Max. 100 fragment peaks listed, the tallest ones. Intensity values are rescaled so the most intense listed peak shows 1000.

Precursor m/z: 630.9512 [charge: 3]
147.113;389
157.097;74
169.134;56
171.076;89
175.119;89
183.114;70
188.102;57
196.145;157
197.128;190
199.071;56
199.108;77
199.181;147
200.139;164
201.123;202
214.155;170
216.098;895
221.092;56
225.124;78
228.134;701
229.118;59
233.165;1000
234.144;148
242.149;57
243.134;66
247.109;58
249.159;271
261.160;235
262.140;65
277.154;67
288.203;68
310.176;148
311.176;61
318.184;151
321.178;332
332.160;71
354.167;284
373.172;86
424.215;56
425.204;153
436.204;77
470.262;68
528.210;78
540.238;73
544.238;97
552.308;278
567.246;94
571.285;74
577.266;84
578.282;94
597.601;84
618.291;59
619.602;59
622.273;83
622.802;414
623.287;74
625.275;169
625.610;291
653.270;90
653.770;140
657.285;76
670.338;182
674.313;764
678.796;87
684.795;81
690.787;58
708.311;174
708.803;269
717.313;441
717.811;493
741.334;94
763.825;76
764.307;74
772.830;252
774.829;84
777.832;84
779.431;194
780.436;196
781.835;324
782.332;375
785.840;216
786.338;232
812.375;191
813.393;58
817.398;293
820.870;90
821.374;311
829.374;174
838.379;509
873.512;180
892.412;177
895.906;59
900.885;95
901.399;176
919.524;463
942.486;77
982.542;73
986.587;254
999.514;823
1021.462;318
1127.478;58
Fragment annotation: 147.113 -> y1, 188.102 -> a2, 199.071 -> b2-NH3, 216.098 -> b2, 234.144 -> y2, 321.178 -> y3, 436.204 -> y4, 578.282 -> y6, 625.275 -> parent-NH3+++, 625.610 -> parent-NH3+++ iso1, 708.311 -> y14-H2O++, 708.803 -> y14-NH3++, 717.313 -> y14++, 717.811 -> y14++ iso1, 741.334 -> y7, 772.830 -> y15-H2O++, 781.835 -> y15++, 782.332 -> y15++ iso1, 812.375 -> y8, 829.374 -> y16-H2O++, 838.379 -> y16++
Proposed peptide: TNLEGDVLAQAYAADSSK with a calcium ion in place of two protons (+37.947 Da); the site is not settled [0.90]
Protein match: Elongation factor Ts (tsf, P61331)
Location: 102-119

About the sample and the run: Conditions of this sample: organism: Bdellovibrio bacteriovorus; material: cells; extract: whole cell extract; method: Q Exactive, HCD, 120 min gradient. Enzyme: trypsin. Which fragmentation method? HCD.